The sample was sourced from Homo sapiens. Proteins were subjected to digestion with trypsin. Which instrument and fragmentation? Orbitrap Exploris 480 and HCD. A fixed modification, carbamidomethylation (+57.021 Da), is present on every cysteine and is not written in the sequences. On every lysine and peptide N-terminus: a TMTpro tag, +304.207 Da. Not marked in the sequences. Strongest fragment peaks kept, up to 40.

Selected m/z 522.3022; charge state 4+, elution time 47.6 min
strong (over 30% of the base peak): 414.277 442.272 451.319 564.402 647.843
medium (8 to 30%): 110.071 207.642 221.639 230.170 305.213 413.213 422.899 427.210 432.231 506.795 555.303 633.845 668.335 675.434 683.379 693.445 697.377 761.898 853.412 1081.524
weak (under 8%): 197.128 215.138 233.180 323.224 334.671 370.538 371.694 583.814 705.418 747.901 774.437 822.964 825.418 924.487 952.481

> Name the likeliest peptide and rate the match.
{"HPGELRN[+0.9840]GQVEIK": 0.95}

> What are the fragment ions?
- y1, 451.32
- b1, 442.27
- b9 2+, 647.84
- y2, 564.40
- a1, 414.28
- intact tag, 305.21
- y3, 693.45
- b11 2+, 761.90
- b7 2+, 555.30
- b10 2+, 697.38
- b9 3+, 432.23
- imm. H, 110.07
- y3-H2O, 675.43
- b1 2+, 221.64
- int PGELRN[+0.9840], 668.34
- b8 2+, 583.81
- y11 2+, 774.44
- y12 2+, 822.96
- b7 3+, 370.54

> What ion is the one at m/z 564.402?
That peak, m/z 564.402, is y2: the last 2 residues (IK), charge 1+.

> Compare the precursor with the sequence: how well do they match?
That is an error of -1.5 ppm, since the calculated m/z is 522.3030.

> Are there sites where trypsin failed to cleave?
Yes: after R6 (1 in all).